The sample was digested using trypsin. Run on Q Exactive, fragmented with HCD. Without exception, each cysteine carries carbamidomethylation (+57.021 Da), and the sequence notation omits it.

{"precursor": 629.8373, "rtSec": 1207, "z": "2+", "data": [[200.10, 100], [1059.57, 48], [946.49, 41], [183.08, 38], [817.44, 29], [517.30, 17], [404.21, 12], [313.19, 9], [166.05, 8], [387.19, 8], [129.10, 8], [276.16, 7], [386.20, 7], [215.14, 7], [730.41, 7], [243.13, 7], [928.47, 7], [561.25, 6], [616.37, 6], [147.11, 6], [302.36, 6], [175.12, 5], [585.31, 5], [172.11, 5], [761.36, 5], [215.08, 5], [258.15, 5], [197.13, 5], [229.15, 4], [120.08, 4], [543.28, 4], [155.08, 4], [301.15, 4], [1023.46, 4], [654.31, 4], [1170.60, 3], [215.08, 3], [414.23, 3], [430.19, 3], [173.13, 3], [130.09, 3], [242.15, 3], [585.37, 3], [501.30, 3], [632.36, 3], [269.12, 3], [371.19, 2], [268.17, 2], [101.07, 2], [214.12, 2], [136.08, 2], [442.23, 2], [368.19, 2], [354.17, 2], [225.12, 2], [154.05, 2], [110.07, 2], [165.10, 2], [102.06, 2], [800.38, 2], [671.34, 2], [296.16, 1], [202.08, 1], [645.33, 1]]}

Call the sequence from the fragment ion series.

A neutral mass of 1257.660 Da follows from the precursor at m/z 629.8373 with charge 2+.

For the y series, read from the C-terminus and start from water plus a proton (19.018):
y1 147.11: +128.09 = K
y2 276.16: +129.05 = E
y3 404.21: +128.05 = Q
y4 517.30: +113.09 = L/I
y5 616.37: +99.07 = V
y6 730.41: +114.04 = N
y7 817.44: +87.03 = S
y8 946.49: +129.05 = E
y9 1059.57: +113.08 = L/I
MH+ exceeds the last y ion by 199.10, corresponding to a gap consistent with A + Q

b series, read from the N-terminus, starting from a proton (1.007):
b2 200.10: +199.09 = a gap consistent with A + Q
b3 313.19: +113.09 = L/I
b4 442.23: +129.04 = E

Reading, N- to C-terminus: <gap 199.09>LESNVLQEK (unresolved stretches are given as masses). Leu and Ile weigh the same, so both are written L.

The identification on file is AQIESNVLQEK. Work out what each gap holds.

AQ accounts for the 199.09 gap (calc. 199.096).
The whole peptide comes to 1257.656 Da, against 1257.660 measured.

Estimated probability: 0.99
Assigned peaks:
immonium Q	101.07
immonium E	102.06
y1-H2O	129.10
y1-NH3	130.09
y1	147.11
a2	172.11
b2-NH3	183.08
b2	200.10
internal-SN	202.08
internal-NV	214.12
internal-IE-CO	215.14
internal-IE-H2O	225.12
internal-QI	242.15
internal-IE	243.13
y2-H2O	258.15
y2	276.16
b3-NH3	296.16
internal-SNV	301.15
b3	313.19
internal-QIE	371.19
y3-H2O	386.20
y3-NH3	387.19
y3	404.21
a4	414.23
internal-ESNV	430.19
b4	442.23
y4	517.30
y10-H2O++	585.31
y5	616.37
y6	730.41
y7	817.44
y8-H2O	928.47
y8	946.49
y9	1059.57
y10-NH3	1170.60